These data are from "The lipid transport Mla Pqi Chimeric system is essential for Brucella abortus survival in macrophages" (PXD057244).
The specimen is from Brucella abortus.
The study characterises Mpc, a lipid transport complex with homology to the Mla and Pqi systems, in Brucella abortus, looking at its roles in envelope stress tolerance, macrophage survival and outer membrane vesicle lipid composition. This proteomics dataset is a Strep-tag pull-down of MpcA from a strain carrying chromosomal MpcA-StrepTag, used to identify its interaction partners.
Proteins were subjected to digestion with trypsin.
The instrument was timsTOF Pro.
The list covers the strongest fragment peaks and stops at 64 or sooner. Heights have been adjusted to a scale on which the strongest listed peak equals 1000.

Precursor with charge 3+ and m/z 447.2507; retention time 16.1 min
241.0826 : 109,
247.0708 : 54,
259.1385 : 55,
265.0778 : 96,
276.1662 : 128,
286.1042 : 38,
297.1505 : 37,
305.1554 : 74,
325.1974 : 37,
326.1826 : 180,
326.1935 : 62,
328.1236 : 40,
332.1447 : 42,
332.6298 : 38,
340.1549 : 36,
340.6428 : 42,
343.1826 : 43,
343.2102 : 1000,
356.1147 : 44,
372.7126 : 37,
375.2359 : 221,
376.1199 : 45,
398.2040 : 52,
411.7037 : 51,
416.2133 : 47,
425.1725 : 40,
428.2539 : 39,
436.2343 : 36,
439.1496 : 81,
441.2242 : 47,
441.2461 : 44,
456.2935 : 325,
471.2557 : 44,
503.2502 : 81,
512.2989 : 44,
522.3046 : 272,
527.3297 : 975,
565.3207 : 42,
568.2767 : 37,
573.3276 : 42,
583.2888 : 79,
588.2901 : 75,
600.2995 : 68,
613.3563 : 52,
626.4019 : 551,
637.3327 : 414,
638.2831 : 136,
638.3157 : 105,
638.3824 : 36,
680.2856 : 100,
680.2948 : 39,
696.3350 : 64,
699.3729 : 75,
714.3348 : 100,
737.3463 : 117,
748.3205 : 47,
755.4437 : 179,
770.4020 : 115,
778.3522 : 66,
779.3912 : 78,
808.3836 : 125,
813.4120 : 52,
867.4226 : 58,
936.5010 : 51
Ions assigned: 343.2102 y3 +PAR; 456.2935 y4 +I; 527.3297 y5 +A; 626.4019 y6 +V; 755.4437 y7 +E; 613.3563 y12 2+; 714.3348 b7; 813.4120 b8 +V; 325.1974 y3-H2O; 326.1826 y3-NH3; 512.2989 y10-H2O 2+; 568.2767 b6-NH3; 696.3350 b7-H2O; 398.2040 b8-H2O 2+; 867.4226 b9-NH3; 441.2461 precursor-H2O 3+; 416.2133 int(TGKE); 428.2539 int(KEVA); 471.2557 int(PSTGK); 600.2995 int(PSTGKE)
Best hit: NPSTGKEVAIPAR, 99%
Chemical formula: C57H98N18O19; Mass error: +3.5 ppm; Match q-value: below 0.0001; Source protein: DNA-binding protein HU (BruAb1_1111, Q57D32); Order taken from the database: P2-K6, P11-R13